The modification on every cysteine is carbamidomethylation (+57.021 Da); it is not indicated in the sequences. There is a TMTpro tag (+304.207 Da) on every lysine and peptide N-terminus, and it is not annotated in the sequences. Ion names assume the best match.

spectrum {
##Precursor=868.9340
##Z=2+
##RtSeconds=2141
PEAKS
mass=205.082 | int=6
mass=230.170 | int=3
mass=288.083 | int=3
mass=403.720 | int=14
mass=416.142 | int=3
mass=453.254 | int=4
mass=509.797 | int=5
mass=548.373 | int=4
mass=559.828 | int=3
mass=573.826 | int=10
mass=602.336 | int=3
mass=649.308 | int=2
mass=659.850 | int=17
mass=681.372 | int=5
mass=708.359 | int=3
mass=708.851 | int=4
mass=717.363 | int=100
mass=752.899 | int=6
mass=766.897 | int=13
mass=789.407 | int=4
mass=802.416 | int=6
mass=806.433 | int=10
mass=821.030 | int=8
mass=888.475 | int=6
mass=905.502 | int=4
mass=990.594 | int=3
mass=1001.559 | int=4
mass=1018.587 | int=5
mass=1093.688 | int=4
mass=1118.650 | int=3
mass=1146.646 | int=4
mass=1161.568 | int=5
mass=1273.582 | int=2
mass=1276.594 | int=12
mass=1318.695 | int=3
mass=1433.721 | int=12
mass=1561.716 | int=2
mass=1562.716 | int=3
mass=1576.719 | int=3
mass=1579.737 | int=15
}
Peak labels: 205.082 = y2 +AD, 806.433 = b4, 905.502 = b5 +V, 1018.587 = b6 +I, 509.797 = b6^2, 1146.646 = b7 +Q, 573.826 = b7^2, 602.336 = b8^2 +G, 1318.695 = b9 +D, 659.850 = b9^2, 1433.721 = b10 +D, 717.363 = b10^2, 766.897 = b11^2 +V, 802.416 = b12^2 +A, 789.407 = b4-NH3, 888.475 = b5-NH3, 1001.559 = b6-NH3, 708.359 = b10-H2O^2, 708.851 = b10-NH3^2, 990.594 = a6, 1118.650 = a7, 288.083 = GDD internal, 416.142 = QGDD internal
Ranking:
  ERTDVIQGDDVAD | 98%
Precursor mass error: -0.8 ppm; Backbone bonds with an ion: 9 of 12; Peptide ends: one end was not made by the enzyme

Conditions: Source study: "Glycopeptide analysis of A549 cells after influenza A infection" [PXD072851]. Host proteins cross-linked to influenza A haemagglutinin were knocked down by siRNA in A549 cells, and the effect on the host proteome and on haemagglutinin glycosylation after infection was measured. Full proteome and glycopeptide-enriched samples were TMT-labelled, pooled and pre-fractionated before LC-MS/MS; these runs are full-proteome fractions of one TMT set. enzyme=trypsin. Ion dissociation was performed by HCD.